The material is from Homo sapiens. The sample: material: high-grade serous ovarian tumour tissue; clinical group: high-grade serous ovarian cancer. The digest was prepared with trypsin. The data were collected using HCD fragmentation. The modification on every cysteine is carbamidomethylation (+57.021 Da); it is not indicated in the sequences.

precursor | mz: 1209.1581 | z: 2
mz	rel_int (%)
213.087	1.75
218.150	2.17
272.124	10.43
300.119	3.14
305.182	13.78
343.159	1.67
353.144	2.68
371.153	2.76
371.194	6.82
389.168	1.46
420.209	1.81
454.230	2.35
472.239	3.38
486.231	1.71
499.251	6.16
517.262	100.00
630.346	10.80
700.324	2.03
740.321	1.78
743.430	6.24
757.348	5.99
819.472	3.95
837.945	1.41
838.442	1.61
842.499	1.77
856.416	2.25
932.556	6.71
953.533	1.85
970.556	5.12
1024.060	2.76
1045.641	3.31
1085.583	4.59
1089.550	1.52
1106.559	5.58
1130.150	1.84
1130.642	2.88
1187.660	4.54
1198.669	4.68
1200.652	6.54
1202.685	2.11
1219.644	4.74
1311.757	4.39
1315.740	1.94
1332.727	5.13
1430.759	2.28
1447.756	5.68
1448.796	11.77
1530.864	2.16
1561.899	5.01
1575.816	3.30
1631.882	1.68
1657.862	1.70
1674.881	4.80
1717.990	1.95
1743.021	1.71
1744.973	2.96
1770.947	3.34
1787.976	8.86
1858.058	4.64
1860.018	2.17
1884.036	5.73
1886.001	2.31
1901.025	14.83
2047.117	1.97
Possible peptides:
1. (+43.01)-DIVTNNGVIHLIDQVLIPDSAK	almost certain
Theoretical neutral mass: 2416.2962 Da | Precursor error: +2.3 ppm | Explained intensity: 79% | Protein: Periostin (POSTN, Q15063) | Observed mass: 2416.302 Da | Residues whose order the peaks leave open: I9-H10, A21-K22
Peak annotations:
213.087	int(PD)
218.150	y2
272.124	b2
300.119	int(PDS)
305.182	y3
343.159	int(DQV)
371.153	int(PDSA)
371.194	b3
420.209	y4
454.230	b4-18
472.239	b4
499.251	y5-18
517.262	y5
630.346	y6
700.324	b6
740.321	b7-17
743.430	y7
757.348	b7
837.945	b15^2
838.442	b15^2 13C
842.499	y8
856.416	b8
953.533	y9-17
970.556	y9
1024.060	y19^2
1085.583	y10
1106.559	b10
1130.150	y21^2
1130.642	y21^2 13C
1198.669	y11
1200.652	parent-17^2
1219.644	b11
1311.757	y12
1332.727	b12
1447.756	b13
1561.899	y14
1575.816	b14
1657.862	b15-17
1674.881	b15
1717.990	y16
1770.947	b16-17
1787.976	b16
1884.036	b17-17
2047.117	y19